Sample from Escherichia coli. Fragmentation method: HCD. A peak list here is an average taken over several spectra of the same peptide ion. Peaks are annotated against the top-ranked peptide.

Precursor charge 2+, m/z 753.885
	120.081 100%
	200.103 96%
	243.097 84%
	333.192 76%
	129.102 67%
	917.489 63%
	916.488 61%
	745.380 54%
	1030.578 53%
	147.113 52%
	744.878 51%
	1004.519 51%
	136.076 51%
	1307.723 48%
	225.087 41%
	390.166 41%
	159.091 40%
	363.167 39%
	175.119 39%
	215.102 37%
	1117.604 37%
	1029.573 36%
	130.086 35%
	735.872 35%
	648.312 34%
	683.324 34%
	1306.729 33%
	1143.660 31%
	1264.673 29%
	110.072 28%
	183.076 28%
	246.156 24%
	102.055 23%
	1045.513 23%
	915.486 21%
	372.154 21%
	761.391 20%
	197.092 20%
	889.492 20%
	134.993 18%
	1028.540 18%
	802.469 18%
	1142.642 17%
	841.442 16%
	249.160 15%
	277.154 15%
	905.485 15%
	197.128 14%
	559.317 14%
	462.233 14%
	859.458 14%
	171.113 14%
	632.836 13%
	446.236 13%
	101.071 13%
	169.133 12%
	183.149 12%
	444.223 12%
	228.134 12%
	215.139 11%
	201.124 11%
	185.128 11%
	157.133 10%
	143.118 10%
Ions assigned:
immonium F 120.081
b(2) 243.097
y(2) 333.192
y(1)-H2O 129.102
p-H2O^2+ isotope 745.380
y(1) 147.113
p-H2O^2+ 744.878
y(7) 1004.519
b(2)-H2O 225.087
b(3) 390.166
immonium W 159.091
a(2) 215.102
y(8) 1117.604
y(1)-NH3 130.086
y(4) 648.312
y(9) 1264.673
immonium E 102.055
b(3)-H2O 372.154
y(5) 761.391
y(6) 889.492
b(7)-H2O 841.442
y(3) 462.233
b(7) 859.458
y(9)^2+ 632.836
y(3)-H2O 444.223
Proposed peptide: (+42.01)-EAFIDKIWEWK
Chance of being right: 0.99
Theoretical neutral mass: 1505.7555 Da
Bonds covered: 9 of 10
Protein: Valine--tRNA ligase (valS, P07118)
Residues: 108-118
Organism: Escherichia coli
Order taken from the database: E1-A2